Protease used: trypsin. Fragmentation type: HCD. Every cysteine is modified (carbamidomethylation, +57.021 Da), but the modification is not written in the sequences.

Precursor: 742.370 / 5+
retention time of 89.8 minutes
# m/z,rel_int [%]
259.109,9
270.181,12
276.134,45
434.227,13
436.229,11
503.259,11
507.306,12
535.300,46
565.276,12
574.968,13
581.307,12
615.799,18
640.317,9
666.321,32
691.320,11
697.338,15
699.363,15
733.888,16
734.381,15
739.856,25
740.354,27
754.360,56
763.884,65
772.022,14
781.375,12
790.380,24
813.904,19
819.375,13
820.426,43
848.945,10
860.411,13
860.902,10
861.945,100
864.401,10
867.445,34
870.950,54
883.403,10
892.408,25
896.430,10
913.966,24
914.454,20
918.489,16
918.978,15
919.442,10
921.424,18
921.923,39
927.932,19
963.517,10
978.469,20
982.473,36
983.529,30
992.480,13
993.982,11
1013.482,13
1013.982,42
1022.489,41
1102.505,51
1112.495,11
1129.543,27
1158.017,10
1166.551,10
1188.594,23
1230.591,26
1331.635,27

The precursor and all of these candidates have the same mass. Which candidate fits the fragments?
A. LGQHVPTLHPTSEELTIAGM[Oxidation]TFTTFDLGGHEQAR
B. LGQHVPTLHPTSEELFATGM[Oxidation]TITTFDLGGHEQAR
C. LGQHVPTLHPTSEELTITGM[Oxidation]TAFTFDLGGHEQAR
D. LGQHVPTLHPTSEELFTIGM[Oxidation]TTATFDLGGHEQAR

Option A. The matched b and y ions number 24 for A, 20 for B, 20 for C and 18 for D.

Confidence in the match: 0.99
Explained peaks:
b16-H2O++	861.945
b14++	763.884
y7	754.360
b16++	870.950
b5	535.300
b15++	820.426
y9	982.473
y8	867.445
y12++	666.321
y10	1129.543
y13++ iso1	740.354
y12	1331.635
y11	1230.591
y13++	739.856
y16++	892.408
y14++	790.380
y17++	927.932
y11++	615.799
b17-H2O++	918.489
y6	697.338
b13++	699.363
b17-NH3++	918.978
y27+++	992.480
y16-CH4SO++	860.411
y8++	434.227
y10++	565.276
y14-H2O++	781.375
a5	507.306
y4	503.259
b4	436.229
y16-H2O++	883.403
y5	640.317